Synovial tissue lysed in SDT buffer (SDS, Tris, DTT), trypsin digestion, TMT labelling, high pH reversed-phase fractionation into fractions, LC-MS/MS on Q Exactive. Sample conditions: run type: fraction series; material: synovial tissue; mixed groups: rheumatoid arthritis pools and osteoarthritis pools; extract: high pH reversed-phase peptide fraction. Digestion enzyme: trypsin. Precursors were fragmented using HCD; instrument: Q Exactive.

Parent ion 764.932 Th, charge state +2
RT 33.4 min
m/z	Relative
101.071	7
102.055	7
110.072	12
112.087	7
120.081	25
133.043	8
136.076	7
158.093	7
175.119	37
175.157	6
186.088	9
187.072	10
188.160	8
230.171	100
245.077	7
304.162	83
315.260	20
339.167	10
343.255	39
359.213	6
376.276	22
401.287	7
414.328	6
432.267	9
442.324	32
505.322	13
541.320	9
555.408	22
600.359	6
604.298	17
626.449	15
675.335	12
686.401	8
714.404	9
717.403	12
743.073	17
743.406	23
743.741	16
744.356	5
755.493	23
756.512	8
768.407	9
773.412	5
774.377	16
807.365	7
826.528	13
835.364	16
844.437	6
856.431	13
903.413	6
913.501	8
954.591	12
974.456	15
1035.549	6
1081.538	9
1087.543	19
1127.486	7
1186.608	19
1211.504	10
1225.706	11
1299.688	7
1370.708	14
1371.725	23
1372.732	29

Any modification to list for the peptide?
Yes, record a TMT 6/10/11-plex tag on the N-terminus.

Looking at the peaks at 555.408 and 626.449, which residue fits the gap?
The observed gap, 71.041, agrees with the residue mass of alanine (A), 71.037.

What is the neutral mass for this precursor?
Result 1527.849 Da; calc: (m/z − 1.00728) × 2.

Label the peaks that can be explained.
y1 175.119, y2 304.162, y7 774.377, y8 903.413, y9 974.456, y10 1087.543, y11 1186.608, b1 343.255, b2 442.324, b3 555.408, b4 626.449, b5 755.493, b6 826.528, b7 954.591, b10 1225.706, y1-NH3 158.093, a1 315.260, a2 414.328, imm(Q) 101.071, imm(E) 102.055, imm(R-NH3) 112.087, tag ion 230.171

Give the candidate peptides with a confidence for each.
(+229.16)-LVLAEAQVGDER
Posterior probability: 99%